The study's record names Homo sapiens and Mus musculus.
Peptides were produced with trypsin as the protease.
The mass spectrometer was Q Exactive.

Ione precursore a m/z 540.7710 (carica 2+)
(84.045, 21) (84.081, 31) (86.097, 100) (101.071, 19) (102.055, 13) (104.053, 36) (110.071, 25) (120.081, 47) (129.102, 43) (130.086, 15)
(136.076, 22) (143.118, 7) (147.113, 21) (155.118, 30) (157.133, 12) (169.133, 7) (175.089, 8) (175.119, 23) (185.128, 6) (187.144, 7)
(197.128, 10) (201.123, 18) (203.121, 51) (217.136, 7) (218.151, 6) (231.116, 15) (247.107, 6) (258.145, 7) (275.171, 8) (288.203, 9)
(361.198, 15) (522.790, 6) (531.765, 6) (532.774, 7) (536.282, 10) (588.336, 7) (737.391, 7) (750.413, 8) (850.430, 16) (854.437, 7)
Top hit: VMFDALEQK
ID confidence: high
Calculated mass: 1079.5321 Da; Error: -4.3 ppm; Backbone bonds with an ion: 4 of 8; Order not shown by the fragments: V1-M2, F3-D4, A5-E7
Fragment matches:
imm(E-H2O): 84.045
imm(K-NH3): 84.081
imm(L/I): 86.097
imm(Q): 101.071
imm(E): 102.055
imm(M): 104.053
imm(F): 120.081
y1-H2O: 129.102
y1-NH3: 130.086
y1: 147.113
int. AL-CO: 157.133
int. AL: 185.128
a2: 203.121
b2: 231.116
y2-NH3: 258.145
y2: 275.171
prec-H2O++: 531.765
y5: 588.336
y7: 850.430